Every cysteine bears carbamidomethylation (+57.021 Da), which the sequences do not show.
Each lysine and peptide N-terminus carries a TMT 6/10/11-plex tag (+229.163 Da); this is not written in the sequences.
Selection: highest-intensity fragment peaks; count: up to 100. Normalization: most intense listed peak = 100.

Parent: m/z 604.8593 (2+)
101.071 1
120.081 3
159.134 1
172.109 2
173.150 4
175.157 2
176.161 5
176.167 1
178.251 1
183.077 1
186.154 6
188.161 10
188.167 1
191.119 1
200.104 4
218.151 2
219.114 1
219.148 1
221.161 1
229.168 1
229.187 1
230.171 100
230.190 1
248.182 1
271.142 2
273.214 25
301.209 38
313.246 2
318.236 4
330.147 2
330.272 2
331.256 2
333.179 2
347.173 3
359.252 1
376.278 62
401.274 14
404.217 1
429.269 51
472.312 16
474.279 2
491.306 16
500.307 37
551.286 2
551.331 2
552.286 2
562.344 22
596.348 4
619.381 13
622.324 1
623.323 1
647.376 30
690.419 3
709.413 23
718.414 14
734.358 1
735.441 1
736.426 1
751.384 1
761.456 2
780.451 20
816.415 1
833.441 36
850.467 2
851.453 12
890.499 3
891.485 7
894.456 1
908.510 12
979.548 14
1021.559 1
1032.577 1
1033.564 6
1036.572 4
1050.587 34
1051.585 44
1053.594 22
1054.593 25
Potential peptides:
1. AQAFADK (prob. 99%)
PTMs: only the fixed ones
Calculated mass: 1207.6967 Da
Precursor error: +6.1 ppm
Bond coverage: 6 of 6
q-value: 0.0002
Precursor neutral mass: 1207.704 Da
Order not shown by the fragments: none
Interpreted peaks:
376.278: y1
491.306: y2
562.344: y3
709.413: y4
780.451: y5
908.510: y6
301.209: b1
429.269: b2
500.307: b3
647.376: b4
718.414: b5
833.441: b6
359.252: y1-NH3
474.279: y2-NH3
890.499: y6-H2O
891.485: y6-NH3
816.415: b6-NH3
273.214: a1
401.274: a2
472.312: a3
619.381: a4
690.419: a5
596.348: parent-NH3++
172.109: internal QA-CO
191.119: internal AF-CO
200.104: internal QA
219.114: internal AF
347.173: internal QAF
101.071: Q immonium
120.081: F immonium
230.171: cleaved tag

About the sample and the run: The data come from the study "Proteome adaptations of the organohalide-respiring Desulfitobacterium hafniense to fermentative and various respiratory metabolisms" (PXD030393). The specimen is from Desulfitobacterium hafniense DCB-2. Experimental condition: strain: DCB-2; material: cells; extract: OFF-Gel peptide fraction; fraction: 07. Proteins were subjected to digestion with trypsin. Instrument: Orbitrap Fusion Lumos; fragmentation: HCD.